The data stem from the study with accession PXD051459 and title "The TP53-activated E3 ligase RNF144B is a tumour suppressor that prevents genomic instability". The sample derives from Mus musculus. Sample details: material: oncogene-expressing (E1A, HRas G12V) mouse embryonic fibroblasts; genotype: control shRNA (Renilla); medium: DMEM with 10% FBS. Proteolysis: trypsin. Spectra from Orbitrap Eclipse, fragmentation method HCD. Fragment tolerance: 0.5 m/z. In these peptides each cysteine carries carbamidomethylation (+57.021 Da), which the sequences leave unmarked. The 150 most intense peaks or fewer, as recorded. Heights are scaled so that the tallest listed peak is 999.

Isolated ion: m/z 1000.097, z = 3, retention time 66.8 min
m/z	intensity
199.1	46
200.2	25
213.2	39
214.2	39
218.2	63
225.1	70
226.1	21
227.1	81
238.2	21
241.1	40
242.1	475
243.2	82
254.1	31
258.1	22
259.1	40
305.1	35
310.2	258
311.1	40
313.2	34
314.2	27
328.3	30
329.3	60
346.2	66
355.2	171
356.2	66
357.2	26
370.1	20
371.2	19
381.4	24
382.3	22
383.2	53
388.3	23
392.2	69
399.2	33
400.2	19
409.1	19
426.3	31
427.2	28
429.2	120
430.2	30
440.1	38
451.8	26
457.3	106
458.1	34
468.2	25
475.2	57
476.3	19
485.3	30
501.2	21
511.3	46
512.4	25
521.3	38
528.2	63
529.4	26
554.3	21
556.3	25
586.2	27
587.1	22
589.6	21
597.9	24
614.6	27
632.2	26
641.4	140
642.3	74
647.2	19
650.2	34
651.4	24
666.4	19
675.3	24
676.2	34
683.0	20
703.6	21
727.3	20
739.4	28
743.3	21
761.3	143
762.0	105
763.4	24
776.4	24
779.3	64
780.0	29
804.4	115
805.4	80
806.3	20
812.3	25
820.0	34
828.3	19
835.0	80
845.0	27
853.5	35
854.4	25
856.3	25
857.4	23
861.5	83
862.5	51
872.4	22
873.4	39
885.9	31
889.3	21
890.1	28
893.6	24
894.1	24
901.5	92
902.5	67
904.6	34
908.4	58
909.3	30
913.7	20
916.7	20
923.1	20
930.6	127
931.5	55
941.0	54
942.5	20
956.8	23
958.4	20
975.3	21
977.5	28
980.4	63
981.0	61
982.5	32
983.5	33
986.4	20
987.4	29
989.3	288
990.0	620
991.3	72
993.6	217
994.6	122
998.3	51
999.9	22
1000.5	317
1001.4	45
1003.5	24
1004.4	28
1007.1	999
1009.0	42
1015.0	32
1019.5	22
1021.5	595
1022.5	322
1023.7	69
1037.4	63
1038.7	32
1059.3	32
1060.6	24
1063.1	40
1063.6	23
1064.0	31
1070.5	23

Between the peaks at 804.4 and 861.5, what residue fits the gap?
The gap is 57.1, which matches glycine (G), residue mass 57.0.

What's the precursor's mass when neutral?
2997.269 Da. Working: subtract the proton mass 1.00728 from the m/z, then multiply by 3.

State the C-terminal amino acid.
K = lysine.

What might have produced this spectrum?
REIELYGCPPDFPEEEEEEEESSAK
ID confidence: very strong
Alternative assignments: nothing close

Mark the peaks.
218.2 (y2); 392.2 (y4); 521.3 (y5); 989.3 (y17^2); 399.2 (b3); 641.4 (b5); 804.4 (b6); 861.5 (b7); 1021.5 (b8); 993.6 (a8); 761.3 (y13^2 or y7-18); 642.3 (b5 M+1); 862.5 (b7 M+1); 1022.5 (b8 M+1)